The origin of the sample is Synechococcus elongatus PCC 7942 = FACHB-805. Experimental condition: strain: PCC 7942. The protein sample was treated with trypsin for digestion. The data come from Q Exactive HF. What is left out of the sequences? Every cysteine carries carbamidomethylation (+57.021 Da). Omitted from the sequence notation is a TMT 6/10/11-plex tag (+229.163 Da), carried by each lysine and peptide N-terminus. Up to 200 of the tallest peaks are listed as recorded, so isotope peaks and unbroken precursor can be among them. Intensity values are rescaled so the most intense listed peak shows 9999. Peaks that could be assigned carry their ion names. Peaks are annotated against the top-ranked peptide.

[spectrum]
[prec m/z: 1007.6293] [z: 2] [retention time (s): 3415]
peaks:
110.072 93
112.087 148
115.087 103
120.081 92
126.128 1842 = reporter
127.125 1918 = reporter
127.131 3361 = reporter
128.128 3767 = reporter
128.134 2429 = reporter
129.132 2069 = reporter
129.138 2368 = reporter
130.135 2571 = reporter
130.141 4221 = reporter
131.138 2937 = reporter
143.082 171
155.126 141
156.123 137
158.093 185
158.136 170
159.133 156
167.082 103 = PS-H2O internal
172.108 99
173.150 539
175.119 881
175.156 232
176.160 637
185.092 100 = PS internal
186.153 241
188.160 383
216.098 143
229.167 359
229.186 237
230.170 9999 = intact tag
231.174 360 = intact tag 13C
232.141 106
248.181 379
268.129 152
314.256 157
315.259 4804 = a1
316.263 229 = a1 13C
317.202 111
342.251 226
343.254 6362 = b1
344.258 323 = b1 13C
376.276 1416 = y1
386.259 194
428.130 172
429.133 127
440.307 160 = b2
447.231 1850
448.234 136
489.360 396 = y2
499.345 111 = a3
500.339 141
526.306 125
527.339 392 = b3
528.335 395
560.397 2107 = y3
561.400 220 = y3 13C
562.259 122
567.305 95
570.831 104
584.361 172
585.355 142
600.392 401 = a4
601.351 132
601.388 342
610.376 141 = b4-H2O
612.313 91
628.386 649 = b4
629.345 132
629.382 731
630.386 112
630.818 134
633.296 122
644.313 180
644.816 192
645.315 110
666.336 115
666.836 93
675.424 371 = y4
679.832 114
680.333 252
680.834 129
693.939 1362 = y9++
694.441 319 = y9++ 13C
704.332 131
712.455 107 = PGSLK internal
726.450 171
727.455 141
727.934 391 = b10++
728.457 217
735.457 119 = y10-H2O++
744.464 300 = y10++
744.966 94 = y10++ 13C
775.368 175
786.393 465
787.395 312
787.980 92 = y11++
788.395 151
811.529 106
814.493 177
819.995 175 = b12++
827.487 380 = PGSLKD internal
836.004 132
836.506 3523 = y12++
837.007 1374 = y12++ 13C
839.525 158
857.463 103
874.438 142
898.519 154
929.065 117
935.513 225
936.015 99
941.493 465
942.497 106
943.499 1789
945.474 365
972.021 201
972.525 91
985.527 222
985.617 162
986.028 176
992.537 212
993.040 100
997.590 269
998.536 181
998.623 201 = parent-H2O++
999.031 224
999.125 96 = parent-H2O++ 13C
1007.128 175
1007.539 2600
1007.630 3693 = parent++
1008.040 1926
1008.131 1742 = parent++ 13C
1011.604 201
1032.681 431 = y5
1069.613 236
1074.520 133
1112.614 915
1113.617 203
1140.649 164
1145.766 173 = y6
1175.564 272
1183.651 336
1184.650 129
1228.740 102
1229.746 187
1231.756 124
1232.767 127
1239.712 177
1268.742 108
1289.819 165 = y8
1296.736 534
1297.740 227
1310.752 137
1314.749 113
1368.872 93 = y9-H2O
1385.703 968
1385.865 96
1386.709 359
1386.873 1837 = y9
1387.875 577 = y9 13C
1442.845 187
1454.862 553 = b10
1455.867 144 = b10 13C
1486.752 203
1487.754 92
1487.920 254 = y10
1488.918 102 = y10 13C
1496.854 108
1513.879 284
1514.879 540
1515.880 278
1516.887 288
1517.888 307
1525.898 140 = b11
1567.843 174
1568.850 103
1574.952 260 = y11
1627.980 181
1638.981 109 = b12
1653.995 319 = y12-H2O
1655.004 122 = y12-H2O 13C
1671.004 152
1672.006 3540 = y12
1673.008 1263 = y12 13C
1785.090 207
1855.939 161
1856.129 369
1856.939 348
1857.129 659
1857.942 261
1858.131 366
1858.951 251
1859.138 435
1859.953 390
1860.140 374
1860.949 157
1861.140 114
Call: IPSTPGSLKDALK [99%]
Calculated mass: 2013.2443 Da | Precursor mass error: -0.1 ppm | Share of listed intensity explained: 68% | Bonds covered: 11 of 12 | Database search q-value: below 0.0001